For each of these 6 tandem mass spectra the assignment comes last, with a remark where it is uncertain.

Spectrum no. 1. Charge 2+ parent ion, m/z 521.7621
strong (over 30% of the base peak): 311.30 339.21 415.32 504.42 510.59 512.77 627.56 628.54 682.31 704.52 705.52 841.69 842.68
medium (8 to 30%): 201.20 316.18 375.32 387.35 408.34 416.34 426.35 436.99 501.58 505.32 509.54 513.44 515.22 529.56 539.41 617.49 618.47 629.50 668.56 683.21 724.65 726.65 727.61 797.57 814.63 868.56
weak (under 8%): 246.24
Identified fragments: y2 246.24 | a4 311.30 | b4 339.21 | y3 375.32 | b5-H2O 408.34 | b5 426.35 | y4 504.42 | y4 M+1 505.32 | prec-H2O++ 512.77 | b6 539.41 | y5 617.49 | y5 M+1 618.47 | b7 668.56 | y6 704.52 | y6 M+1 705.52 | b8 797.57 | b9 868.56
Proposed peptide: (pyro)-QGGISLEEAR
How sure: 0.99
Precursor mass error: +0.5 ppm; Explained intensity: 48%

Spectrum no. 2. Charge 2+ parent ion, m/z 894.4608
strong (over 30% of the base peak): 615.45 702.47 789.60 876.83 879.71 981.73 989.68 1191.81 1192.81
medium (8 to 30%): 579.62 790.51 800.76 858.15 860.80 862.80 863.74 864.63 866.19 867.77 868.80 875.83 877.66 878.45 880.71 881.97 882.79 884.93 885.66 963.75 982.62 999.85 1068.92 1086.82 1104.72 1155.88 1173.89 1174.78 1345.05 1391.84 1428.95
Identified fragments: b6-H2O 579.62 | y6 615.45 | y7 702.47 | y8 789.60 | y8 M+1 790.51 | y16-H2O++ 800.76 | prec-H2O++ 885.66 | b10-H2O 981.73 | b10-H2O M+1 982.62 | y10 989.68 | b10 999.85 | b11 1086.82 | y11 1104.72 | b12-H2O 1155.88 | b12 1173.89 | b12 M+1 1174.78 | y12 1191.81 | y12 M+1 1192.81 | b14 1345.05 | y14 1391.84
Proposed peptide: VAILTVSDTVSSGNGPDR
How sure: 0.90
Precursor mass error: +0.5 ppm; Explained intensity: 57%

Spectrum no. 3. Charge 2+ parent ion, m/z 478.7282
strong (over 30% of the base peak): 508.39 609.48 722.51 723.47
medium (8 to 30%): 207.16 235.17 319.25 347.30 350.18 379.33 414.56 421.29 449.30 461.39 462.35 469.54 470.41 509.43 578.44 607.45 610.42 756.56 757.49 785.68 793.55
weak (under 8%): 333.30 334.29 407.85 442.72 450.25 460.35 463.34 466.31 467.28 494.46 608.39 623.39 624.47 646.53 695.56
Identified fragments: a2 207.16 | b2 235.17 | b3 350.18 | y3 379.33 | a4 421.29 | b4 449.30 | b4 M+1 450.25 | y4 508.39 | y4 M+1 509.43 | b5 578.44 | y5 607.45 | y5 M+1 608.39 | y6 722.51 | y6 M+1 723.47 | y7 793.55
Proposed peptide: YADVEFGR
How sure: 0.99
Precursor mass error: +2.0 ppm; Explained intensity: 57%

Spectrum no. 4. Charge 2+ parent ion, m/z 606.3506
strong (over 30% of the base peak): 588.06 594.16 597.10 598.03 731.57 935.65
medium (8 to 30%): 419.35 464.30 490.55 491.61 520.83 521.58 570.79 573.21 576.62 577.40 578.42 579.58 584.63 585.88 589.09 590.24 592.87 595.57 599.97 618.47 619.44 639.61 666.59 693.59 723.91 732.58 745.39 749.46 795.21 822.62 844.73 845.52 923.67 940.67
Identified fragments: y3 419.35 | prec-H2O++ 597.10 | y5 618.47 | y5 M+1 619.44 | y6 731.57 | y6 M+1 732.58 | y7 844.73 | b9 940.67
Proposed peptide: NGPVLLQAFPR
How sure: 0.99
Precursor mass error: +3.6 ppm; Explained intensity: 28%

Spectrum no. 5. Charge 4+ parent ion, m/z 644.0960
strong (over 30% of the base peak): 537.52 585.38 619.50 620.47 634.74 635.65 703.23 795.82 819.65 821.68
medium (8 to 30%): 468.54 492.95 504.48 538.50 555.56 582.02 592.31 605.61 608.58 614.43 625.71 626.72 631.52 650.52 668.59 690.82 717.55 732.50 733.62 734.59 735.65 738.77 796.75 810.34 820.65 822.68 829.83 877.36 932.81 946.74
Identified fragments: y8++ or b14+++ 492.95 | y4 504.48 | b11++ 582.02 | b16+++ or y10++ 585.38 | y5 605.61 | b13++ 703.23 | y6 734.59 | y6 M+1 735.65 | b14++ 738.77 | b15++ 795.82 | y7 821.68 | y7 M+1 822.68 | b16++ 877.36
Proposed peptide: KIIDAIHNGSLLEANYSETPIFK
How sure: 0.90
Precursor mass error: +0.5 ppm; Explained intensity: 40%

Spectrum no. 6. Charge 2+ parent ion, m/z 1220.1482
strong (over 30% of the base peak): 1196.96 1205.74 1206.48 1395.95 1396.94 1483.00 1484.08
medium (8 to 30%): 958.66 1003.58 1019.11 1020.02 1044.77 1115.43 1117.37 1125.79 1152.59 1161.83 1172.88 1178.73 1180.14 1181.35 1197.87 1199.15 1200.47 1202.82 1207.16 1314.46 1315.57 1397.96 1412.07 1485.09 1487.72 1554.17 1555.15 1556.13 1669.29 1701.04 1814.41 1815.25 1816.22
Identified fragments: b11 1044.77 | y12 1395.95 | y13 1483.00 | y13 M+1 1484.08 | y14 1554.17 | y14 M+1 1555.15 | y15 1701.04
Proposed peptide: VLGADAVLFASPEYNYSITAPLK
How sure: 0.60

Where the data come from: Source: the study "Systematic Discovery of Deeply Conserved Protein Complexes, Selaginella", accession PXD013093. Species of origin: Selaginella moellendorffii. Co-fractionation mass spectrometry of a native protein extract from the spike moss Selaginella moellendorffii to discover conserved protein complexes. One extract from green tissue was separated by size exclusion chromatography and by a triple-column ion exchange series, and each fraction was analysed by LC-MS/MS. The peptides result from digestion with trypsin. What were the spectra measured on? Orbitrap Fusion Lumos. Fragment m/z values are accurate only to about 0.5.